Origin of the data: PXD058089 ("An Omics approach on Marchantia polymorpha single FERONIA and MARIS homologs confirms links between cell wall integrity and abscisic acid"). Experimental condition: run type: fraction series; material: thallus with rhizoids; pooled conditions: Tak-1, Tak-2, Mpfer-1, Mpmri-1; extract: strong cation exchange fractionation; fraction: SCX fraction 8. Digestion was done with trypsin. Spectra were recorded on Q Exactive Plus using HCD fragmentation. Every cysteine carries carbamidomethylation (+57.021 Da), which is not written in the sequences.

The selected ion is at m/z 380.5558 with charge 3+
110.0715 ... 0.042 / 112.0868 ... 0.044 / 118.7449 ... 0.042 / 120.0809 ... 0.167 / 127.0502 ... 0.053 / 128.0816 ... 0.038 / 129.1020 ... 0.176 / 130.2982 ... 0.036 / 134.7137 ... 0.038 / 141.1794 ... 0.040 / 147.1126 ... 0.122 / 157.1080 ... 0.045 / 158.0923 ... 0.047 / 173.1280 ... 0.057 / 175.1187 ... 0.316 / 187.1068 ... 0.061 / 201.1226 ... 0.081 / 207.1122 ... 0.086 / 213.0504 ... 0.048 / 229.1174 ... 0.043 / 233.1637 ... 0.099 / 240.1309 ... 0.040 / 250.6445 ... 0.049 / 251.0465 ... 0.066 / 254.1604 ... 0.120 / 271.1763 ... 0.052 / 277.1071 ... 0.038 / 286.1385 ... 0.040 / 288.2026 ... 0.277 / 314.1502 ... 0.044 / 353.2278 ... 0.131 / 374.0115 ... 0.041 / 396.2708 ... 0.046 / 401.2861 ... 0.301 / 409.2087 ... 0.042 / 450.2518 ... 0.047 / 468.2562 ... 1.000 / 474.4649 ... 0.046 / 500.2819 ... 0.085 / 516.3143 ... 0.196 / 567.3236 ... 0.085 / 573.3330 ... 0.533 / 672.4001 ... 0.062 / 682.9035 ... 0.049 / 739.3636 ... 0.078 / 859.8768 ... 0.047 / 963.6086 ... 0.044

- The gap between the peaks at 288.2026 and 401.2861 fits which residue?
  Gap: 113.0835 | Match: leucine or isoleucine (L/I) | Residue mass: 113.0841

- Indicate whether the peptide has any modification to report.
  No modifications to list.

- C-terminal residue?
  Arginine, symbol R.

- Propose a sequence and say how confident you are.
  * RPVDVGDLLR (prob. 0.99)

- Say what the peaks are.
  y1 at 175.1187; y2 at 288.2026; y3 at 401.2861; y4 at 516.3143; y5 at 573.3330; y6 at 672.4001; b2 at 254.1604; b3 at 353.2278; b4 at 468.2562; b5 at 567.3236; b7 at 739.3636; y1-H2O at 157.1080; y1-NH3 at 158.0923; y2-NH3 at 271.1763; internal-DL-CO at 201.1226; internal-DL at 229.1174; internal-GDL at 286.1385; immonium R-NH3 at 112.0868

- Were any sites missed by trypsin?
  None present.

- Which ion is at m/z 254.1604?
  It is b2 at m/z 254.1604: the first 2 residues (RP), charge 1+.

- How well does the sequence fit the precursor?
  The calculated m/z is 380.5559, so the error is -0.3 ppm.

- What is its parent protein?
  HotDog ACOT-type domain-containing protein (Mp_4g07500, A0AAF6B7F6), residues 427 to 436; the same sequence is also encoded elsewhere (other genes: 1).